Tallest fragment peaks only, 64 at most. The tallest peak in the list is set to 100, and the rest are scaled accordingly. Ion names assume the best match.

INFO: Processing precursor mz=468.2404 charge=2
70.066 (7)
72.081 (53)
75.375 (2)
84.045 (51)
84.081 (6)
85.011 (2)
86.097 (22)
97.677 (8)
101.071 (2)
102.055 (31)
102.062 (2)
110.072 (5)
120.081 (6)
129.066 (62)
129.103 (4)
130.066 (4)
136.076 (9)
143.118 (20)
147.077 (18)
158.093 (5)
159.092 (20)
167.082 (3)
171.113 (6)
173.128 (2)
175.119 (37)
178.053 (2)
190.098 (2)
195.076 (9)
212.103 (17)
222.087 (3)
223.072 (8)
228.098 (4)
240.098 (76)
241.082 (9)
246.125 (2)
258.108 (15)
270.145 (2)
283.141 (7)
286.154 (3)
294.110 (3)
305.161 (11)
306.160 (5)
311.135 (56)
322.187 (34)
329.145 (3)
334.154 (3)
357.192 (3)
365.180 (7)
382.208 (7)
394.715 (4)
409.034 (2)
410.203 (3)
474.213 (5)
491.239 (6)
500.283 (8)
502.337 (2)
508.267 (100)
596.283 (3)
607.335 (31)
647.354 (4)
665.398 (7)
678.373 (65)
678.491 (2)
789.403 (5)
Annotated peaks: 175.12 y1 +R; 322.19 y2 +F; 508.27 y3 +W; 607.34 y4 +V; 678.37 y5 +A; 258.11 b2 +EQ; 329.15 b3 +A; 158.09 y1-NH3; 305.16 y2-NH3; 491.24 y3-NH3; 789.40 y6-NH3; 240.10 b2-H2O; 241.08 b2-NH3; 311.14 b3-H2O; 410.20 b4-H2O; 596.28 b5-H2O; 102.06 a1; 143.12 internal-AV-CO; 171.11 internal-AV; 286.15 internal-VW; 306.16 internal-WF-CO; 334.15 internal-WF; 357.19 internal-AVW; 72.08 V immonium; 84.05 E-H2O immonium; 101.07 Q immonium; 120.08 F immonium; 159.09 W immonium
Best candidate: EQAVWFR (confidence 99%)
Precursor error: +0.2 ppm | Bonds covered: 5 of 6 | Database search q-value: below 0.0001

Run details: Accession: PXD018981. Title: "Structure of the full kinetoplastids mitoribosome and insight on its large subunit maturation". The study's record names Leishmania tarentolae and Trypanosoma cruzi cruzi. The peptides come from proteins digested with trypsin. The measurements used Q Exactive as the mass spectrometer and HCD for fragmentation.